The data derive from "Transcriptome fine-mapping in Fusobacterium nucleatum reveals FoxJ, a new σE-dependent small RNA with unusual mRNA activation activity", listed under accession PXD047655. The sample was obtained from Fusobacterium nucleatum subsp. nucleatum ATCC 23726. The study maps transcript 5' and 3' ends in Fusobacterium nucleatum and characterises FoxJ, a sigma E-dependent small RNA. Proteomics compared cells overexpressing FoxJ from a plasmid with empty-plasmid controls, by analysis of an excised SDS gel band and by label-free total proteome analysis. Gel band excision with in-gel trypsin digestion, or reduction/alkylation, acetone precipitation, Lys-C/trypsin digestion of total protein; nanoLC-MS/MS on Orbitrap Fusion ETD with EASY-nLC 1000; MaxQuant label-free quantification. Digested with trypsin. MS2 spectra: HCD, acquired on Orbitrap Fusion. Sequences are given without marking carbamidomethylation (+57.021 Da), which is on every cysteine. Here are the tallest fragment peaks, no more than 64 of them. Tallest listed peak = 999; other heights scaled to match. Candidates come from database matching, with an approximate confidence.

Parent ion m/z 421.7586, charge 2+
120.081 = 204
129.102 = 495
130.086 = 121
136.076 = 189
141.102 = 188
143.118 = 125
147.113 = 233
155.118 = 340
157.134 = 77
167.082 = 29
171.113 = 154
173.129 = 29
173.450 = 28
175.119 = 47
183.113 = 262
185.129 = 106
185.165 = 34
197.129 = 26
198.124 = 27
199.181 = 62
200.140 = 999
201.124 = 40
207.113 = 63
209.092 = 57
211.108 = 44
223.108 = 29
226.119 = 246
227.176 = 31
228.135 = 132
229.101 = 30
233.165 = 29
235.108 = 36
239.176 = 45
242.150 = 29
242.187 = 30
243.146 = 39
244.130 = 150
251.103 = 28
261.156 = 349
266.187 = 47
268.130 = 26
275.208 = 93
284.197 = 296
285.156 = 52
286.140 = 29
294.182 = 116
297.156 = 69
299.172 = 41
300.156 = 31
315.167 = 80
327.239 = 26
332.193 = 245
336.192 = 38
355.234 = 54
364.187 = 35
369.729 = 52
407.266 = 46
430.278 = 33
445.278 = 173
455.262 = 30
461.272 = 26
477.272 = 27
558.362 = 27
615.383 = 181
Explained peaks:
m/z 129.102: y1-H2O
m/z 130.086: y1-NH3
m/z 147.113: y1
m/z 200.140: a2
m/z 211.108: b2-NH3
m/z 228.135: b2
m/z 243.146: y2-H2O
m/z 244.130: y2-NH3
m/z 261.156: y2
m/z 268.130: b3-NH3
m/z 284.197: internal IGI
m/z 285.156: b3
m/z 299.172: internal LAN
m/z 315.167: y3-NH3
m/z 332.193: y3
m/z 355.234: internal GILA
m/z 445.278: y4
m/z 558.362: y5
m/z 615.383: y6
Possible identities:
  NIGILANK (high)
Mods: none | Elemental formula: C37H67N11O11 | Theoretical neutral mass: 841.5022 Da | Intensity explained: 53% | Protein match: Outer membrane autotransporter barrel domain protein (HMPREF0397_0489, D5RBA4) | Taxon: Fusobacterium nucleatum | Order not shown by the fragments: N1-I2